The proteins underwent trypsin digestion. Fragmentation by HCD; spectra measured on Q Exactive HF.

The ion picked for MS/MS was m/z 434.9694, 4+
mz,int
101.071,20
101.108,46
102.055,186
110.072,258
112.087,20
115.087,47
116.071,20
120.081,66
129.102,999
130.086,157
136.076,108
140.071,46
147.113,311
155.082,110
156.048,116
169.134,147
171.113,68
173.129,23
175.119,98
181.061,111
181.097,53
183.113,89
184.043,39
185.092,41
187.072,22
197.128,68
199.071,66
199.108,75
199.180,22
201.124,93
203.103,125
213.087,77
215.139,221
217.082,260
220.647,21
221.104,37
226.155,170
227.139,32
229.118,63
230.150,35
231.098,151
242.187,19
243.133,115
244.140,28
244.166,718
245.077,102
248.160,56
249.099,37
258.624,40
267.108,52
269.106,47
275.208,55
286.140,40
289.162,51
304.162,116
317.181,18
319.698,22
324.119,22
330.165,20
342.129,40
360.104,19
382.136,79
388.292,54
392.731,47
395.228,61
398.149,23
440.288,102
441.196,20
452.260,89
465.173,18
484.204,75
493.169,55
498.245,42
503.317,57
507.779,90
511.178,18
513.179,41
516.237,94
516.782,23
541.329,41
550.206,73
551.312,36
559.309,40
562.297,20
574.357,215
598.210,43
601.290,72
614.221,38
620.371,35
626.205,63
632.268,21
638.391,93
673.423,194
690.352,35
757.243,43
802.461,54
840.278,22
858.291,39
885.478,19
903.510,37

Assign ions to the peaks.
147.11 = y1 +K, 244.17 = y2 +P, 440.29 = y4 +PV, 220.65 = y4²⁺, 541.33 = y5 +T, 638.39 = y6 +P, 319.70 = y6²⁺, 690.35 = y12²⁺, 229.12 = b2 +LD, 129.10 = y1-H2O, 130.09 = y1-NH3, 226.16 = y2-H2O, 227.14 = y2-NH3, 620.37 = y6-H2O, 559.31 = y10-H2O²⁺, 201.12 = a2, 330.17 = a3, 360.10 = DED internal, 382.14 = DEH internal, 395.23 = PTPV internal, 398.15 = EHM internal, 511.18 = EDEH internal, 513.18 = DEHM internal, 101.11 = imm(K), 102.06 = imm(E), 110.07 = imm(H)

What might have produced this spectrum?
LDEDEHMTKPTPVPK (prob. 0.99)

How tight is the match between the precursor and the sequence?
The calculated m/z is 434.9685, so the error is +2.0 ppm.

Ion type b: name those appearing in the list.
b2.

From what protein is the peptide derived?
Putative rRNA methyltransferase (dSpb1, Q9VXK5), residues 671 to 685.

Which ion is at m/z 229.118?
m/z 229.118 is identified as b2, representing the first 2 residues (LD), charge 1+.